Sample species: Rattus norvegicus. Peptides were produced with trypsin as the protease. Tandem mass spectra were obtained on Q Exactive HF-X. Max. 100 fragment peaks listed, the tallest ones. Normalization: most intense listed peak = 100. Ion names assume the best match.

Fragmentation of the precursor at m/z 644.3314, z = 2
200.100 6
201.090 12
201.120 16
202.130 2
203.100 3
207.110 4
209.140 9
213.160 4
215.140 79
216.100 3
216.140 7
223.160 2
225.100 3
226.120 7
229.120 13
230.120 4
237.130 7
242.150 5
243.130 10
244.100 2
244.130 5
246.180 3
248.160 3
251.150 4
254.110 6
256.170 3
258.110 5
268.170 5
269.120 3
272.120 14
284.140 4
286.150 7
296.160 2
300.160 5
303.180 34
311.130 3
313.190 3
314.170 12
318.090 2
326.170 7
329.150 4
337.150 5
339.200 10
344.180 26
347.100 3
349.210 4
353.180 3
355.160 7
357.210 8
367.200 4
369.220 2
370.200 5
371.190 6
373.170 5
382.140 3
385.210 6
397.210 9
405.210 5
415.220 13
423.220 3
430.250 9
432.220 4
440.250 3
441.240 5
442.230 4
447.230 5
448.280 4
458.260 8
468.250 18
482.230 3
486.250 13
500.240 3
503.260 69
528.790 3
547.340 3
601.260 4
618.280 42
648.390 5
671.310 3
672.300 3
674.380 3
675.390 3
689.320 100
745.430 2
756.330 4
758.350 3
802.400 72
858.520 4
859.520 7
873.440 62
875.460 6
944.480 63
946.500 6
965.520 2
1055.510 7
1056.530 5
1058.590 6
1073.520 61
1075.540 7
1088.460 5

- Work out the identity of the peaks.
  303.180 is y2 +QR; 432.220 is y3 +E; 503.260 is y4 +A; 618.280 is y5 +D; 689.320 is y6 +A; 802.400 is y7 +I; 873.440 is y8 +A; 944.480 is y9 +A; 1073.520 is y10 +E; 215.140 is b2 +TL; 344.180 is b3 +E; 415.220 is b4 +A; 486.250 is b5 +A; 286.150 is y2-NH3; 601.260 is y5-NH3; 671.310 is y6-H2O; 672.300 is y6-NH3; 1055.510 is y10-H2O; 326.170 is b3-H2O; 397.210 is b4-H2O; 468.250 is b5-H2O; 458.260 is a5; 258.110 is internal EQ; 296.160 is internal LEA-H2O; 314.170 is internal LEA; 371.190 is internal AIAD; 385.210 is internal LEAA

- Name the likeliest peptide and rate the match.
  TLEAAIADAEQR - 0.99

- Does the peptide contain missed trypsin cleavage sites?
  Count: 0.

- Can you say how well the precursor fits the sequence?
  Calculated m/z 644.3306 implies an error of +1.2 ppm.